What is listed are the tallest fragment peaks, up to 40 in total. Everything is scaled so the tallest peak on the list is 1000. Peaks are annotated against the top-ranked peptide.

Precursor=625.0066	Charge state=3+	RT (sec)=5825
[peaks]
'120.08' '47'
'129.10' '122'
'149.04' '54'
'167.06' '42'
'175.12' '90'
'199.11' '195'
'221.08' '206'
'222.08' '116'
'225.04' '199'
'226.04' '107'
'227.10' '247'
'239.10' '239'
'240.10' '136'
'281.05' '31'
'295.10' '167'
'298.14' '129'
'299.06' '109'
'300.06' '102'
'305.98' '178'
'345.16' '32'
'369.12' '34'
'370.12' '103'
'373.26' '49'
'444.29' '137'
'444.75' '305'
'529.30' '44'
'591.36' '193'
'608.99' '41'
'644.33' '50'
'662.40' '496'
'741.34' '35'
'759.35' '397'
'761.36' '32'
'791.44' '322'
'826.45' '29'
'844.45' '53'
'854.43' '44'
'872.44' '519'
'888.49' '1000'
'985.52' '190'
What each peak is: {"175.12": "y1", "373.26": "y3", "444.29": "y4", "591.36": "y5", "662.40": "y6", "791.44": "y7", "888.49": "y8", "444.75": "y8++", "844.45": "y15++", "529.30": "b5", "644.33": "b6", "759.35": "b7", "872.44": "b8", "985.52": "b9", "298.14": "b3-NH3", "741.34": "b7-H2O", "854.43": "b8-H2O", "199.11": "int. PE-CO", "227.10": "int. PE", "120.08": "imm F"}
Top candidate: KGETLDDILPEAFAVVR - 99%
Modified residues: none
Chemical formula: C84H137N21O27
Calculated monoisotopic mass: 1871.9993 Da
Mass error: -0.7 ppm
Explained intensity: 69%
Measured neutral mass: 1871.998 Da
Residues whose order the peaks leave open: K1-G2, E3-L5

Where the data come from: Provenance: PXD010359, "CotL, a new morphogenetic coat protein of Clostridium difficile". In terms of species, the sample is from Clostridioides difficile 630. Spore protein pellets in 8 M urea/100 mM NH4HCO3, sonicated, reduced (TCEP), alkylated (iodoacetamide), digested with Lys-C then trypsin, C18 desalted; nLC-1000 coupled to Q Exactive HF, DDA. The enzyme used for digestion was trypsin. The fragmentation method was HCD, and the measurements were made on Q Exactive HF.